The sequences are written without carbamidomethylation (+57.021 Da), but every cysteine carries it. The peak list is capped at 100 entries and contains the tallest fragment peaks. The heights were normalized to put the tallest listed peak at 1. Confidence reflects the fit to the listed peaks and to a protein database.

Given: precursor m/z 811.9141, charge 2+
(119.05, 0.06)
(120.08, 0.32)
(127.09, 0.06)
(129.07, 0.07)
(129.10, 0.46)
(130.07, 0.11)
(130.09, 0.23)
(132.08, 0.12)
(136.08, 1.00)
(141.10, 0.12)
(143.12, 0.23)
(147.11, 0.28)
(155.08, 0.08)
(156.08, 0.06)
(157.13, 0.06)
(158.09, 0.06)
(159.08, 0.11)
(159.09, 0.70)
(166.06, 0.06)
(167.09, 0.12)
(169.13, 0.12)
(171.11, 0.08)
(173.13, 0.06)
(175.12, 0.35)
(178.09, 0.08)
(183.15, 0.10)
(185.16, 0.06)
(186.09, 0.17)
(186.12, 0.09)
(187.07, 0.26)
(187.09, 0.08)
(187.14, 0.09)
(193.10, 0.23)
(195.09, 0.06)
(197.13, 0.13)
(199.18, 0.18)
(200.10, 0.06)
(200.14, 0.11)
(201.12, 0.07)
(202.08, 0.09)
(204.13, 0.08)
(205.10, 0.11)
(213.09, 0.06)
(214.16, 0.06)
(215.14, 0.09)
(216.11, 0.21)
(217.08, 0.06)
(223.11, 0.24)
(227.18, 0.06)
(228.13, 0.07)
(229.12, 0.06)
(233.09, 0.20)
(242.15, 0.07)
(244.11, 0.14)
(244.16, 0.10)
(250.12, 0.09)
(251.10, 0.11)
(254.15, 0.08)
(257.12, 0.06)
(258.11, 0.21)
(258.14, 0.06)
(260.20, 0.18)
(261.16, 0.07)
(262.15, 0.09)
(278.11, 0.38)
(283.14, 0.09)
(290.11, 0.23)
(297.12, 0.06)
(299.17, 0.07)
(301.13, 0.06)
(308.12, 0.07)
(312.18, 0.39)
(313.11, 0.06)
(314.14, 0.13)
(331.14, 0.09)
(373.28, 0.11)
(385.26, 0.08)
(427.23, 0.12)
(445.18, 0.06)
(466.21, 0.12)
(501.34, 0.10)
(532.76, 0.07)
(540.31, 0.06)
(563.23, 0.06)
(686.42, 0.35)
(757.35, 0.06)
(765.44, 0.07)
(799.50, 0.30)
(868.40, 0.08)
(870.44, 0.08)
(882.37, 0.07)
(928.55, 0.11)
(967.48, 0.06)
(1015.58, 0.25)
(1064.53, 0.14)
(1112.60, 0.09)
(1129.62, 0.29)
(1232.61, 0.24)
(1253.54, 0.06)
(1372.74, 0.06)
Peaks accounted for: 129.10 y1-H2O, 130.09 y1-NH3, 136.08 imm. Y, 147.11 y1, 159.09 imm. W, 223.11 a2, 233.09 b2-H2O, 251.10 b2, 260.20 y2, 290.11 b3-H2O, 299.17 internal LGQ, 308.12 b3, 314.14 internal GQQ, 331.14 internal SGW, 373.28 y3, 445.18 internal SGWN, 501.34 y4, 686.42 y6, 799.50 y7, 928.55 y8, 1015.58 y9, 1112.60 y10-NH3, 1129.62 y10
Best candidate: YSGWNSELGQQILK
Certainty: confident
Competing matches: none found
Monoisotopic mass: 1621.8100 Da
Share of listed intensity explained: 40%
Bonds covered: 11 of 13
Protein match: Xylose isomerase (xylA, Q7A9X4)
Protein's organism: Escherichia coli
Neutral mass: 1621.814 Da
Residues the ladder does not order: Y1-S2, G9-Q10

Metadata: Sample origin: Escherichia coli. Proteins were digested with trypsin. Tandem mass spectra were obtained on Q Exactive by means of HCD fragmentation.